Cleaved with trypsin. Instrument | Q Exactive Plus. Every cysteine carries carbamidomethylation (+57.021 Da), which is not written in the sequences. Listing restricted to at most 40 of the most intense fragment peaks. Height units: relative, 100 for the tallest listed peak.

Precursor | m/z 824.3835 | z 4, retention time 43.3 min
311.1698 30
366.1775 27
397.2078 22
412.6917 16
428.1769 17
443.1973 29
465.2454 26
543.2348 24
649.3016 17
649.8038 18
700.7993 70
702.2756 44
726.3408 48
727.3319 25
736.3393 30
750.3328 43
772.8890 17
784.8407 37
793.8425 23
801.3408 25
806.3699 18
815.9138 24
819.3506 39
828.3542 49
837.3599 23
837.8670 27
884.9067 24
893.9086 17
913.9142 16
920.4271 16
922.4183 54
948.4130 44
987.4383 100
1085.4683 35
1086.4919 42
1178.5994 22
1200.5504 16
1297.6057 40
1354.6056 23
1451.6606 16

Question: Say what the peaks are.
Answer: y3 = 397.2078 | y6 = 727.3319 | y7²⁺ = 412.6917 | y8 = 987.4383 | y9 = 1086.4919 | y10 = 1200.5504 | y11 = 1297.6057 | y11²⁺ = 649.3016 | y12 = 1354.6056 | y13 = 1451.6606 | y13²⁺ = 726.3408 | b5 = 443.1973 | b8 = 702.2756 | b9 = 801.3408 | b10 = 948.4130 | b11 = 1085.4683 | b11²⁺ = 543.2348 | b16²⁺ = 700.7993 | b17²⁺ = 750.3328 | b18²⁺ = 793.8425 | b19²⁺ = 837.3599 | b20²⁺ = 893.9086 | b21²⁺ = 922.4183 | y7-H2O = 806.3699 | b18-H2O²⁺ = 784.8407 | b19-H2O²⁺ = 828.3542 | b20-H2O²⁺ = 884.9067 | b21-NH3²⁺ = 913.9142 | internal PNV = 311.1698 | internal PGPN = 366.1775 | internal PNTD = 428.1769 | internal PGPNV = 465.2454 | y11²⁺ iso1 = 649.8038 | b19²⁺ iso1 = 837.8670

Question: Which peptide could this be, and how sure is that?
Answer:
#1 GRGGDSGDVFHGGSGGVSSLGPGPNVYPNTDSYK (0.99)

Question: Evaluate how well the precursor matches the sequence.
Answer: The calculated m/z comes out at 824.3816, for an error of +2.3 ppm.

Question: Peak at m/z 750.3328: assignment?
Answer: Assignment for m/z 750.3328: b17²⁺, i.e. the first 17 residues (GRGGDSGDVFHGGSGGV), charge 2+.